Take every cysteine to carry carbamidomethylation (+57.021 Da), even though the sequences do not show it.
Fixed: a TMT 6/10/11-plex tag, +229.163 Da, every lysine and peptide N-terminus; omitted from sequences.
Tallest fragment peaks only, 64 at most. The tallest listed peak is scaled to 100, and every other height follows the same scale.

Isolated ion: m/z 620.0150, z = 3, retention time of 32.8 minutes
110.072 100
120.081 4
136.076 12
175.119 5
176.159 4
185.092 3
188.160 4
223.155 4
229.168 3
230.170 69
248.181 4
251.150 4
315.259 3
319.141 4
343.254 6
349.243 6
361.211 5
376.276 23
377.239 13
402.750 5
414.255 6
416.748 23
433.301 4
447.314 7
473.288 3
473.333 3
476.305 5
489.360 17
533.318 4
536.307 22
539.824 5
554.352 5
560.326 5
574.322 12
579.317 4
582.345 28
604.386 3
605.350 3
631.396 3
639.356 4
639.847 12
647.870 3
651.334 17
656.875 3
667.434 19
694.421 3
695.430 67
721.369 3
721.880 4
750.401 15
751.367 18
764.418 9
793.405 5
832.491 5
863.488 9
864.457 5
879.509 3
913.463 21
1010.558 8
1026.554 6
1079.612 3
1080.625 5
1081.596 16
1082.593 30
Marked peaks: 376.276 -> y1 +K | 536.307 -> y2 +C | 651.334 -> y3 +D | 750.401 -> y4 +V | 913.463 -> y5 +Y | 1026.554 -> y6 +L | 414.255 -> b2 +PS | 582.345 -> b4 +PA | 695.430 -> b5 +L | 832.491 -> b6 +H | 416.748 -> b6^2 | 473.288 -> b7^2 +L | 554.352 -> a4 | 667.434 -> a5 | 185.092 -> internal-SP | 223.155 -> internal-LH-CO | 251.150 -> internal-LH | 110.072 -> H immonium | 136.076 -> Y immonium | 230.170 -> cleaved tag
First choice: PSPALHLYVDCK
Confidence: secure, 99%
Precursor error: +0.4 ppm; Bond coverage: 9 of 11; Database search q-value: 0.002; Organism: Homo sapiens

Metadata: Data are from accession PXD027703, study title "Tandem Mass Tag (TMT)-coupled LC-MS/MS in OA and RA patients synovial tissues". The sample originates from Homo sapiens. Conditions of this sample: run type: fraction series; material: synovial tissue; mixed groups: rheumatoid arthritis pools and osteoarthritis pools; extract: high pH reversed-phase peptide fraction. The peptides result from digestion with trypsin. Instrument and fragmentation method: Q Exactive, HCD.